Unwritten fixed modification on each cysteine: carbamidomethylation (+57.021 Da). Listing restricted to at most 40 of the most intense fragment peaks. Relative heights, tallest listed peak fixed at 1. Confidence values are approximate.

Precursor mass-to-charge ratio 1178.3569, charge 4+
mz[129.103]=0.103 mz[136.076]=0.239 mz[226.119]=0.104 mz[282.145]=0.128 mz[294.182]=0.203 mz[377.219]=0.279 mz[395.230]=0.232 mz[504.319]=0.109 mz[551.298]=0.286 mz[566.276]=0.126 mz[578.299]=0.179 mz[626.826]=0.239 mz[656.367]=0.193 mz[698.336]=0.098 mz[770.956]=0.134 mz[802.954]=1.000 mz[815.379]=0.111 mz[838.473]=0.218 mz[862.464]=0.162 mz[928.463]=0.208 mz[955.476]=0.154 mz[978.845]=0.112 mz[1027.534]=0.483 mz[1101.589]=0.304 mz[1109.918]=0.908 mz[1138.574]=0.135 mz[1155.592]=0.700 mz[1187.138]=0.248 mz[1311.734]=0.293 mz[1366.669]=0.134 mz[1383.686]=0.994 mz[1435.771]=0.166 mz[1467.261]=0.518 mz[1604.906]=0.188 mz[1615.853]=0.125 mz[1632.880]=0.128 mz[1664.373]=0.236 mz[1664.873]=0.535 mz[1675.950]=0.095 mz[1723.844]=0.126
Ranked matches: unassigned

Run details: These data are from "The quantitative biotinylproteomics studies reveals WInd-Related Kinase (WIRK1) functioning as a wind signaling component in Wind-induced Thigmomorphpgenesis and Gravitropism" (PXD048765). Source species: Arabidopsis thaliana. Arabidopsis transgenic plants expressing TurboID alone or fused to MKK1 or MKK2 were grown with biotin and estradiol, given a short wind treatment, and analysed by proximity-labeling biotinylproteomics with 15N/14N metabolic labeling. The aim was to find proteins near MKK1 and MKK2 in wind force signaling. Aerial tissue urea extraction, streptavidin enrichment of biotinylproteins, SDS-PAGE in-gel trypsin digestion, streptavidin enrichment of biotinylpeptides, C18 nanoLC, Orbitrap Fusion Lumos, HCD, data-dependent acquisition. Sample conditions: material: aerial parts; treatment: wind 4 m/s for 5 min; genotype: MKK1-TurboID transgenic. Note that the instrument was Orbitrap Fusion Lumos.